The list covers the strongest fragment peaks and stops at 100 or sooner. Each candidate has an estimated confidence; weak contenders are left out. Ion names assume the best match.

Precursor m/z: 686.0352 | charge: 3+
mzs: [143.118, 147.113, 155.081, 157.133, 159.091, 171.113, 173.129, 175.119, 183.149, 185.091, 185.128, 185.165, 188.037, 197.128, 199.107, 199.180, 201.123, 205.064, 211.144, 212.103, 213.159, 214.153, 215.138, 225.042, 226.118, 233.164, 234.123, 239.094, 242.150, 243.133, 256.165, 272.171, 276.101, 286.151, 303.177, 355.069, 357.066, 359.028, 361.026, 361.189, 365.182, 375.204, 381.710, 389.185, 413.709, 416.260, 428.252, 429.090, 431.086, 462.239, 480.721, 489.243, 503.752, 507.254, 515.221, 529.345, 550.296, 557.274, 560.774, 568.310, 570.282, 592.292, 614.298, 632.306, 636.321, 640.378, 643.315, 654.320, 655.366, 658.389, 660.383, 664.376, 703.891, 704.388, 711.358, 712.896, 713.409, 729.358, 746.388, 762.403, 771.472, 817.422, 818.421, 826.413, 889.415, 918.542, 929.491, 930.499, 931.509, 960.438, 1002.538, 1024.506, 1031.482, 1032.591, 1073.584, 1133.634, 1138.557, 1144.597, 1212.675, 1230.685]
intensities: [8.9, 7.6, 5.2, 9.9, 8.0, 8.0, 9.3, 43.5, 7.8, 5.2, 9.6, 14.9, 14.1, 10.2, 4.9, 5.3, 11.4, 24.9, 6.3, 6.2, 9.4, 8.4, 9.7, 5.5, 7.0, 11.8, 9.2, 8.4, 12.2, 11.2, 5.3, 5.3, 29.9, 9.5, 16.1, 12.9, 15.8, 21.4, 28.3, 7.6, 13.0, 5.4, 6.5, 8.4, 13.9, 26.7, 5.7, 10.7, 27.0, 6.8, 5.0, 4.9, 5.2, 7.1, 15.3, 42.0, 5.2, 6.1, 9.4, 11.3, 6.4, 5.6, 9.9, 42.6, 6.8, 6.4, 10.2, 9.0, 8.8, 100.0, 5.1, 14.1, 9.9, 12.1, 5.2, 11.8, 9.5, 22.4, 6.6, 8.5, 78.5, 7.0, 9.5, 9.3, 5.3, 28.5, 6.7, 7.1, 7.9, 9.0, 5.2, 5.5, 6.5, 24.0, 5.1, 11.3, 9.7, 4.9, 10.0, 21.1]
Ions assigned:
175.12,y1 +R
303.18,y2 +Q
416.26,y3 +L
529.35,y4 +I
658.39,y5 +E
771.47,y6 +L
918.54,y7 +F
1032.59,y8 +N
1133.63,y9 +T
1230.69,y10 +P
664.38,y11++ +P
712.90,y12++ +P
205.06,b2 +GM[+15.9949]
276.10,b3 +A
389.19,b4 +L
632.31,b6 +KD
729.36,b7 +P
365.18,b7++
826.41,b8 +P
413.71,b8++
462.24,b9++ +P
1024.51,b10 +T
1138.56,b11 +N
643.32,b12++ +F
286.15,y2-NH3
640.38,y5-H2O
1212.68,y10-H2O
655.37,y11-H2O++
703.89,y12-H2O++
704.39,y12-NH3++
212.10,b3-CH4SO
568.31,b6-CH4SO
614.30,b6-H2O
711.36,b7-H2O
503.75,b10-H2O++
560.77,b11-H2O++
361.19,a4
157.13,int. AL-CO
171.11,int. PT-CO
185.13,int. AL
199.11,int. PT
214.15,int. LQ-CO
215.14,int. LE-CO
242.15,int. LQ
243.13,int. LE
375.20,int. NFL
428.25,int. ALKD
507.25,int. PPPTN
557.27,int. PPTNF
654.32,int. PPPTNF
Candidate: GM[+15.9949]ALKDPPPTNFLEILQR
Certainty: secure
PTMs: oxidation on M2; Elemental formula: C92H150N24O27S; Theoretical neutral mass: 2055.0823 Da; Precursor error: +0.7 ppm; Bond coverage: 15 of 17; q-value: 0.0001; Neutral mass: 2055.084 Da; Order not fixed by the main ion series: G1-M2, K5-D6

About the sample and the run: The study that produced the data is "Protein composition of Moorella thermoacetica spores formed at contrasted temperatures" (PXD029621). Organism: Moorella thermoacetica ATCC 39073. The sample: strain: ATCC 39073; material: spores; treatment: sporulation at 55 °C; medium: meat liver agar; extract: total spore protein extract. Protease for the digest: trypsin. How were the spectra acquired? On Exactive Plus, using HCD.